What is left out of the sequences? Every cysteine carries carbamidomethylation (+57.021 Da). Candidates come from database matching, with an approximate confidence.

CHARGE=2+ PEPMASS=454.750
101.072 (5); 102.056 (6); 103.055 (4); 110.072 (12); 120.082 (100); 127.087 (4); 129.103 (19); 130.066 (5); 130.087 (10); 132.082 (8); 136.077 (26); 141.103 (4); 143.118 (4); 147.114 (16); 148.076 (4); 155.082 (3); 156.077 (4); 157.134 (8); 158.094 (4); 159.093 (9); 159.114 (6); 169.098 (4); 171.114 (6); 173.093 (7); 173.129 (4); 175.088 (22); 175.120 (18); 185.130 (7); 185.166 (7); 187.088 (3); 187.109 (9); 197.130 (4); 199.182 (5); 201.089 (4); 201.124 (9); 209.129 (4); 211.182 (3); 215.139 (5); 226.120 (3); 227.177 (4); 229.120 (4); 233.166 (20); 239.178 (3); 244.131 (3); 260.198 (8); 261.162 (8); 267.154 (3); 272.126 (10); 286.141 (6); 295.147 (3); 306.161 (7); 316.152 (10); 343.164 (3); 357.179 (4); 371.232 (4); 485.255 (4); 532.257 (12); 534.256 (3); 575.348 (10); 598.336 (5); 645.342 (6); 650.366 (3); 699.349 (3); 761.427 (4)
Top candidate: FWSVEIK
Estimated probability: 98%
Other candidates: nothing close
Modifications: none | Molecular formula: C45H65N9O11 | Monoisotopic mass: 907.4804 Da | Explained intensity: 38% | From protein: Oxidoreductase (CAALFM_C502740WA, Q5AG85) | Location: 217-223 | Observed mass: 907.485 Da | Stretches of unproven order: S3-E5
Identified fragments:
147.114: y1
260.198: y2
575.348: y5
761.427: y6
129.103: y1-18
130.087: y1-17
371.232: y3-18
306.161: a2
316.152: internal SVE
102.056: imm(E)
120.082: imm(F)
159.093: imm(W)

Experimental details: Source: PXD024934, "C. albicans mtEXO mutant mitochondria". The sample analysed here came from Candida albicans. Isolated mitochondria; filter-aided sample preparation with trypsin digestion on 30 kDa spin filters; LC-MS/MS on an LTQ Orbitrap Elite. Sample conditions: material: isolated mitochondria; extract: FASP trypsin digest. The protease here was trypsin. Instrument used: LTQ Orbitrap Elite. Fragmentation used: HCD.